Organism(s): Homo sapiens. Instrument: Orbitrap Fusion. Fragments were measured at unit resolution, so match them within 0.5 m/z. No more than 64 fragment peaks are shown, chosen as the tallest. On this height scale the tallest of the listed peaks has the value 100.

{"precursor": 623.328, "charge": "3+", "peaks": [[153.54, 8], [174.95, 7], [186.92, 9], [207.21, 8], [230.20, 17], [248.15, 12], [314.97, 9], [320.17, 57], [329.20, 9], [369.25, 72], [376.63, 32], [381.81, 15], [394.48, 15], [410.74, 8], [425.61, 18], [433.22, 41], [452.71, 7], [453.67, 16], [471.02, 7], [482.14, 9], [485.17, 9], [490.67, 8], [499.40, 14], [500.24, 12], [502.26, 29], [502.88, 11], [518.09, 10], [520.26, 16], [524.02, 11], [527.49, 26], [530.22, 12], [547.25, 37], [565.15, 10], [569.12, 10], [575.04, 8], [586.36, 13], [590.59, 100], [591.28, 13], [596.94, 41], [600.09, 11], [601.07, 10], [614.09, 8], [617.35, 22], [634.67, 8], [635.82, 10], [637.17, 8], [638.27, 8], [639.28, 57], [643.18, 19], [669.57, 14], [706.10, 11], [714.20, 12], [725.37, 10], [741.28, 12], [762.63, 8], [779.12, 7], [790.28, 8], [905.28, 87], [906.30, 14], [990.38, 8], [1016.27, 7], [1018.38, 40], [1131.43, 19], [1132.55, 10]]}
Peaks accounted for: 590.59: parent-H3PO4 3+ | 905.28: b6 | 369.25: y4 2+ | 320.17: y4-H3PO4 2+ | 639.28: y4-H3PO4 | 433.22: y2 | 1018.38: b7 | 376.63: y5-H3PO4 2+ or y8-H3PO4 3+ | 502.26: y3-H3PO4 | 617.35: parent-H2O 3+ | 643.18: b4 | 1131.43: b8 | 425.61: y5 2+ | 906.30: b6 iso1 | 586.36: b3 | 714.20: y11-H3PO4 2+ | 706.10: y10 2+ | 600.09: y3 | 569.12: b3-NH3 | 1132.55: b8 iso1 | 482.14: y6 2+ | 634.67: b9 2+ | 790.28: b5 | 490.67: y7-H3PO4 2+
Call: (+229.16)-INEGFDLLHS(+79.97)GK(+229.16)
Assignment confidence: 0.99
Share of listed intensity explained: 59% | Bonds covered: 9 of 11 | Observed mass: 1866.962 Da | Order not fixed by the main ion series: I1-N2, G11-K12